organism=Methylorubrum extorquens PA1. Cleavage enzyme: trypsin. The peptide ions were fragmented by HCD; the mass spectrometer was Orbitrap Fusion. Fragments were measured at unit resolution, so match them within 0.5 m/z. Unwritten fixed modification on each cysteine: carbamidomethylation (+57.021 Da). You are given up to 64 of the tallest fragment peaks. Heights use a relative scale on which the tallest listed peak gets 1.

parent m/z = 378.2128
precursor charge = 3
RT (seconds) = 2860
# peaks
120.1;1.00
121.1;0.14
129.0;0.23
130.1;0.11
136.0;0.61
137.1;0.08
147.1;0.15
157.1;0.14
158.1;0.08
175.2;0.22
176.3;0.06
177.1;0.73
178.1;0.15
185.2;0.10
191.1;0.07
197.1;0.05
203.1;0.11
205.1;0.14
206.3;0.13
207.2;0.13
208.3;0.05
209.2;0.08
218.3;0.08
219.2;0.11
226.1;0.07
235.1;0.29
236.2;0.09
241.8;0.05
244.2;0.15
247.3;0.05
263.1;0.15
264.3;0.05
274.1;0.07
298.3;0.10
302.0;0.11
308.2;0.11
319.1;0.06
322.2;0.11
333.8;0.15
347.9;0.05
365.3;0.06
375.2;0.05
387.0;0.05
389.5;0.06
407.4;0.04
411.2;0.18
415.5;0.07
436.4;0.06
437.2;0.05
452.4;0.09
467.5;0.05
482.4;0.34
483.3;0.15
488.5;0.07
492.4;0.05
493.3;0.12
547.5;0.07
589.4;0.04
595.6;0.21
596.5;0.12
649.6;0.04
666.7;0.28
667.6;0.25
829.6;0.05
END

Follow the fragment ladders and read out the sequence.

Precursor: m/z 378.2128; charge: 3+; neutral mass: 1131.617 Da.

y fragments, read from the C-terminus, starting with one water and one proton (19.018):
y1 175.2: +156.2 = R
y3 411.2: +236.0 = a gap that could be H + V
y4 482.4: +71.2 = A
y5 595.6: +113.2 = L/I
y6 666.7: +71.1 = A
y7 829.6: +162.9 = Y
Beyond the last y ion, up to the whole peptide (MH+): 303.0 = a gap that could be F + R, or M(+15.99) + R

The b ladder begins at 1.007 (a proton) and is read from the N-terminus:
b2 205.1: +204.1 = a gap that could be F + G, or G + M(+15.99)
b4 467.5: +262.4 = a gap that could be D + F, or D + M(+15.99), or M + M, or V + Y

b 205.1 plus y 829.6 differs from the neutral mass plus two protons by 98.9 = V

The steps fix <204.1>VYALA<236.0>R, where a mass stands for residues that they leave open. Leu and Ile weigh the same, so both are written L.

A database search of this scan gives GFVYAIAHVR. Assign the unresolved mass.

Gap 204.1 -> GF (204.090)
Gap 236.0 -> HV (236.127)
Whole peptide: calculated 1131.619 Da, measured 1131.617.

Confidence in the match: very strong
Assigned peaks: 120.1 imm(F), 136.0 imm(Y), 175.2 y1, 177.1 a2, 205.1 b2, 241.8 y4²⁺, 298.3 y5²⁺, 333.8 y6²⁺, 411.2 y3, 415.5 y7²⁺, 467.5 b4, 482.4 y4, 483.3 y4+i, 595.6 y5, 666.7 y6, 829.6 y7